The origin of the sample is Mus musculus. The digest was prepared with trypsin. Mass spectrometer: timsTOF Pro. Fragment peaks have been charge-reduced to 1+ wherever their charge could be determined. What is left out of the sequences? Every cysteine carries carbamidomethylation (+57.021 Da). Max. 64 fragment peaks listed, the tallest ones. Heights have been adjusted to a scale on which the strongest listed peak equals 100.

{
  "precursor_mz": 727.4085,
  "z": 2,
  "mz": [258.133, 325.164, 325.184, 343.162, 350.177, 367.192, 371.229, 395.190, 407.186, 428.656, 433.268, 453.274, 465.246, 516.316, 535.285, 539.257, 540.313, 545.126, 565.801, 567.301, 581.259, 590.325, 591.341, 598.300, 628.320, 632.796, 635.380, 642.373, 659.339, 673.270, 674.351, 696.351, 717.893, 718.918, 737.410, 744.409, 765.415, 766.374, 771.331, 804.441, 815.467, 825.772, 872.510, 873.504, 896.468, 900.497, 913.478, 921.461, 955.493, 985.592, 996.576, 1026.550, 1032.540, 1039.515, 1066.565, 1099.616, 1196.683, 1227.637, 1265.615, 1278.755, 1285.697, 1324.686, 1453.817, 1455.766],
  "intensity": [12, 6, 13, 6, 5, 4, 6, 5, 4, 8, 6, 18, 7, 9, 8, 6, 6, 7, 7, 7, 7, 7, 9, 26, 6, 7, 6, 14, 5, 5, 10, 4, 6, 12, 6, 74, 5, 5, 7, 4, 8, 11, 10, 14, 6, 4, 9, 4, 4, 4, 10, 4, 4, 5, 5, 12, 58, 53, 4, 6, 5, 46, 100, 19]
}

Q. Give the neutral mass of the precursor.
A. By the relation M = (m/z − 1.00728) × 2, M is 1452.802 Da.

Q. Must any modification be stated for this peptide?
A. The answer is no.

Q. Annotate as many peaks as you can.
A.
y4 516.32
y6 744.41
y7 872.51
y8 985.59
y9 1099.62
y10 1196.68
y11++ 642.37
b10 1066.57
y3-NH3 371.23
y10-NH3++ 590.33
parent 1453.82
int PMQQI 598.30

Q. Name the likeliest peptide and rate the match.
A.
* AVSPNLKPMQQIK [high, 99%]

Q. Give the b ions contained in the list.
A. b10.

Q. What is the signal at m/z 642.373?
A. m/z 642.373 is assigned as y11++, that is, the last 11 residues (SPNLKPMQQIK), charge 2+.